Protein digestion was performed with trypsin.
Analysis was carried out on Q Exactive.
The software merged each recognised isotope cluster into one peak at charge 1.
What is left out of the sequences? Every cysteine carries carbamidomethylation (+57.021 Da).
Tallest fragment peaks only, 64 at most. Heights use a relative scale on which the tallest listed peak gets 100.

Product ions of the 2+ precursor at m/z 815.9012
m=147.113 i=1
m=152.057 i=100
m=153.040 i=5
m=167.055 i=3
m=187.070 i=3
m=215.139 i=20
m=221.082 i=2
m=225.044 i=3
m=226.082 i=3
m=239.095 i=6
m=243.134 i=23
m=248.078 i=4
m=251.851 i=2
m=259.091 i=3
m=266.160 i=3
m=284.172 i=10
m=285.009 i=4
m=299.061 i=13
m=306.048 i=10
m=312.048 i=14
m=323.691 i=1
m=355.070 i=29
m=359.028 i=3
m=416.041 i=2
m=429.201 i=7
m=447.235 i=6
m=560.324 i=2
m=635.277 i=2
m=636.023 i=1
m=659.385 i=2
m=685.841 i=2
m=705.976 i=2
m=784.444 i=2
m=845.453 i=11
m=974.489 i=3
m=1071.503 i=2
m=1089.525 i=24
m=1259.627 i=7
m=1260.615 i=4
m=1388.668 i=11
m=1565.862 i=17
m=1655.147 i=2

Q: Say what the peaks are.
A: 147.113 (y_1 +K) | 284.172 (y_2 +H) | 447.235 (y_3 +Y) | 560.324 (y_4 +L) | 659.385 (y_5 +V) | 845.453 (y_7 +GE) | 974.489 (y_8 +E) | 1089.525 (y_9 +D) | 1259.627 (y_11 +GI) | 1388.668 (y_12 +E) | 243.134 (b_2 +IE) | 429.201 (b_4 +EG) | 266.160 (y_2-H2O) | 685.841 (y_12-H2O 2+) | 215.139 (a_2)

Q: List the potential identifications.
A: IEEGIDEGEVLYHK
ID confidence: 99%

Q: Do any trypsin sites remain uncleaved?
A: The peptide contains none.

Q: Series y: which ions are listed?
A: y1, y2, y3, y4, y5, y7, y8, y9, y11 and y12.

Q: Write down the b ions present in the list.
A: b2 and b4.